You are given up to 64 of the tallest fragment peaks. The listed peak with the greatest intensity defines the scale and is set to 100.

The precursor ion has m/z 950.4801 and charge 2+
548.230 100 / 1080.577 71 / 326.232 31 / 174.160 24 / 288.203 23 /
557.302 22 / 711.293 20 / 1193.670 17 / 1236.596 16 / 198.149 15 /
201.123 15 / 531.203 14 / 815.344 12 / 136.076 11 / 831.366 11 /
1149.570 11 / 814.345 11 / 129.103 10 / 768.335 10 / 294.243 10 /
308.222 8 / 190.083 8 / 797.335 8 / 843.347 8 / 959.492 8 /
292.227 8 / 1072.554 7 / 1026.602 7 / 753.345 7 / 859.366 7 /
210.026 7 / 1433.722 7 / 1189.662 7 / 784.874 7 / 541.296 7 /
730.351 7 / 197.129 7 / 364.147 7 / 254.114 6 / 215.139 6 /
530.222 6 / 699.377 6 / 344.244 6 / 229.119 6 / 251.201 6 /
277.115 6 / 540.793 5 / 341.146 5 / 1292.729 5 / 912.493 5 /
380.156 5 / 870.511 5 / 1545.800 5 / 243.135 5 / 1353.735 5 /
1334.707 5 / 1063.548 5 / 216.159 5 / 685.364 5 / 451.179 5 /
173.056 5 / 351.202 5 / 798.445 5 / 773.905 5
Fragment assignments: 136.08 is immonium Y | 173.06 is y2-NH3 | 190.08 is y2 | 277.12 is y3 | 351.20 is b4-H2O | 364.15 is y4 | 451.18 is y5 | 530.22 is y6-H2O | 531.20 is y6-NH3 | 548.23 is y6 | 711.29 is y7 | 870.51 is b8 | 1026.60 is b10 | 1189.66 is b11 | 1334.71 is b12-H2O
Likeliest peptide: GPLTLLQFGVYYPSSSGN
Chance of being right: 90%
Could also be: n/a
Modified residues: none
Molecular formula: C88H130N20O27
Matched intensity: 29%
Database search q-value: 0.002
Taxon: Candida albicans
Neutral mass: 1898.946 Da
Peptide ends: one end was not made by the enzyme
Residues the ladder does not order: G1-F8, G9-V10, G17-N18

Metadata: The sample derives from Candida albicans. The sample: strain: SC5314; material: biofilm-derived extracellular vesicles; medium: RPMI 1640 with HEPES; time: 48 h biofilm growth. The digestion used trypsin. Analysis was carried out on Q Exactive HF.